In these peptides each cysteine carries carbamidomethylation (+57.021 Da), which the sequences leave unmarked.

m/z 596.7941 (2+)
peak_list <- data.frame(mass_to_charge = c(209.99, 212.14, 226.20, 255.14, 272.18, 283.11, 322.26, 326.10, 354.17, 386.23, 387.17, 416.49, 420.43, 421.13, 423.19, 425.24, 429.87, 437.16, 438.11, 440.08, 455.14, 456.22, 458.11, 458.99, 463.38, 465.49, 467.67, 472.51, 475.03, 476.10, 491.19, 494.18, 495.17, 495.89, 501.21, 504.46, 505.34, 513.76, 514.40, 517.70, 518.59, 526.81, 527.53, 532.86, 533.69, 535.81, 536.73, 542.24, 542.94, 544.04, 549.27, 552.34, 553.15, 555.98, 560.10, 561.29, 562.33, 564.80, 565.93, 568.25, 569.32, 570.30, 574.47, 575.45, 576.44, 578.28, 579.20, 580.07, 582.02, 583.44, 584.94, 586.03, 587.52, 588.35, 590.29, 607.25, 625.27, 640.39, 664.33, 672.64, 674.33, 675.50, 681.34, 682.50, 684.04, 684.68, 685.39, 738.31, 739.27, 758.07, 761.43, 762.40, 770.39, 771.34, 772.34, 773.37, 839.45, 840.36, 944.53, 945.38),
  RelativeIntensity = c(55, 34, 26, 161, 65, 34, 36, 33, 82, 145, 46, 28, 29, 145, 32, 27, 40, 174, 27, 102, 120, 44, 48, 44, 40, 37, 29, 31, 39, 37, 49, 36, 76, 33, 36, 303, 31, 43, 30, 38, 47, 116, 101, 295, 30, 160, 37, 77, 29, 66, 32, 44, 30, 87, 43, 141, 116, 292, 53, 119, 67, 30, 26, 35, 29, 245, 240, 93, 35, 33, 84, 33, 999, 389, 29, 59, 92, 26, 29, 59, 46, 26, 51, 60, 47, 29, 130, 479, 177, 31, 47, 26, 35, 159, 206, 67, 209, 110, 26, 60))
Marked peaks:
421.13,y3 +VM(ox)R
568.25,y4 +M(ox)
681.34,y5 +I
738.31,y6 +G
839.45,y7 +T
504.46,y9²⁺ +PA
532.86,y10²⁺ +G
561.29,y11²⁺ +G
283.11,b4
354.17,b5 +A
455.14,b6 +T
625.27,b8 +GI
772.34,b9 +M(ox)
664.33,y5-NH3
437.16,b6-H2O
494.18,b7-H2O
607.25,b8-H2O
255.14,a4
587.52,precursor-H2O²⁺
438.11,b6-H2O iso1
456.22,b6 iso1
739.27,y6 iso1
773.37,b9 iso1
840.36,y7 iso1
Rank 1: AGGPATGIM(ox)VM(ox)R, secure
PTMs: oxidation on M9 and oxidation on M11; Molecular formula: C48H85N15O16S2; Theoretical neutral mass: 1191.5740 Da; Error: -0.3 ppm; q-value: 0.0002; Organism: Chlamydomonas reinhardtii

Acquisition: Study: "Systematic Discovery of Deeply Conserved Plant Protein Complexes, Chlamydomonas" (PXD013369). The sample is from Chlamydomonas reinhardtii. Sample details: run type: fraction series; strain: UTEX 2337 (cell wall-less); material: whole cells; extract: nuclear extract (CelLytic PN kit); method: size exclusion fractionation (BioSep-SEC-s4000), Orbitrap Fusion; fraction: 14. Peptides were produced with trypsin as the protease. Fragment tolerance: 0.5 m/z.